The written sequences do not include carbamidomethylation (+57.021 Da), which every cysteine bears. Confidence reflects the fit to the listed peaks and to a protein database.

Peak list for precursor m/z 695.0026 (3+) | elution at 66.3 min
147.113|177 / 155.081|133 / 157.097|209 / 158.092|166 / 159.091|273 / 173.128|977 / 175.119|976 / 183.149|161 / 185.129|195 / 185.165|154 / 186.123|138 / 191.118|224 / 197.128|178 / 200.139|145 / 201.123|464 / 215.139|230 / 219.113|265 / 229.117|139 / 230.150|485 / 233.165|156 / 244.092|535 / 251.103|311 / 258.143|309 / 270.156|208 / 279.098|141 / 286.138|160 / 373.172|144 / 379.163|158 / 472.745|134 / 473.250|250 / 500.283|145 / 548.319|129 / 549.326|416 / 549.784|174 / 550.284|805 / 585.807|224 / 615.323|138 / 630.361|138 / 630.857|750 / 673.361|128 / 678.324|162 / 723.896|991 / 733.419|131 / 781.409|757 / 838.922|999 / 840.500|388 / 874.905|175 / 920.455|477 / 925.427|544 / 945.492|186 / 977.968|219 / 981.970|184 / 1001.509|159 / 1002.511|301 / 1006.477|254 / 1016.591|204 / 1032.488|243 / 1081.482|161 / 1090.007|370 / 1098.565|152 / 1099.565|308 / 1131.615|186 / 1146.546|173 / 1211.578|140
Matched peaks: 175.119 is y1 +R, 630.361 is y6, 840.500 is y8 +PL, 549.326 is y10(2+) +TR, 630.857 is y11(2+) +Y, 723.896 is y12(2+) +W, 781.409 is y13(2+) +D, 838.922 is y14(2+) +D, 920.455 is y15(2+) +Y, 977.968 is y16(2+) +D, 1006.477 is y17(2+) +G, 244.092 is b3 +AGD, 158.092 is y1-17, 159.091 is W immonium
Call: AGDYDDWYTRPLGALVDR
Match probability: 99%
Mods: none; Molecular formula: C93H135N25O30; Intensity explained: 38%; Bond coverage: 11 of 17; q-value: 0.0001; Observed mass: 2081.986 Da; Residues whose order the peaks leave open: T9-R10, P11-L12, G13-D17

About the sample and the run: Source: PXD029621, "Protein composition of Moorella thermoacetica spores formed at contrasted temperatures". Species: Moorella thermoacetica ATCC 39073. The study asks how sporulation temperature affects the structure and protein composition of Moorella thermoacetica spores. Spores were produced at the optimal (55 °C) or low-limit (45 °C) temperature, and total spore protein extracts were compared by label-free shotgun proteomics on three biological replicates per temperature. The sample: strain: ATCC 39073; material: spores; treatment: sporulation at 55 °C; medium: meat liver agar; extract: total spore protein extract. Proteins were cut into peptides with trypsin. Instrument: Exactive Plus; fragmentation: HCD.